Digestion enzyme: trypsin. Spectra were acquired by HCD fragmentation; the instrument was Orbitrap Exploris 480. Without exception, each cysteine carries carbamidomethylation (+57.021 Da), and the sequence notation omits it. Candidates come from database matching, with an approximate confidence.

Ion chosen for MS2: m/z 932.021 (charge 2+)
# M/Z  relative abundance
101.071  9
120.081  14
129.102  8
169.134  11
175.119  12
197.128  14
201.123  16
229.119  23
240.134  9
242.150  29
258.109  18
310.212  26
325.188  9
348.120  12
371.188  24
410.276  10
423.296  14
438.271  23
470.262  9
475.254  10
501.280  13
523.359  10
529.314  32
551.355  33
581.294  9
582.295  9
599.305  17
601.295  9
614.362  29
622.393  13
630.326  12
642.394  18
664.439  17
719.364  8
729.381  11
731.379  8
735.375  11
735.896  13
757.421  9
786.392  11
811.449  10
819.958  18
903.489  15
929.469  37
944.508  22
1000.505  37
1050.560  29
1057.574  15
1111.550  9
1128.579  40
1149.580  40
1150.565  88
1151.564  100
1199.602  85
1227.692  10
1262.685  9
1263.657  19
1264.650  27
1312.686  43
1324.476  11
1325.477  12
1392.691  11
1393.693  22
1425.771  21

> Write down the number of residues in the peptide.
The peptide has 19 residues.

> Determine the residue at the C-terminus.
R = arginine.

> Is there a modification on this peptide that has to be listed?
No modifications to list.

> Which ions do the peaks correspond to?
175.119 → y1
529.314 → y5
642.394 → y6
757.421 → y7
929.469 → y9
1000.505 → y10
1199.602 → y12
1312.686 → y13
1425.771 → y14
811.449 → y16²⁺
242.150 → b3
438.271 → b5
551.355 → b6
664.439 → b7
410.276 → a5
523.359 → a6
310.212 → internal-PVL
325.188 → internal-GAPV
423.296 → internal-PVLI
622.393 → internal-PVLIAQ
101.071 → immonium Q

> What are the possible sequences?
LGAPVLIAQAGDDLPGLSR
Confidence in the match: 0.99
Competing matches: none

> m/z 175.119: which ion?
m/z 175.119, ion y1, the last residue (R), charge 1+.

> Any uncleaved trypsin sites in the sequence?
No missed cleavages.

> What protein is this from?
Hydroxypyruvate isomerase (RL3792, Q1MCP8, Rhizobium johnstonii), residues 92 to 110; number of other genes with the same peptide: 1.

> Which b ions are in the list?
b3, b5, b6 and b7.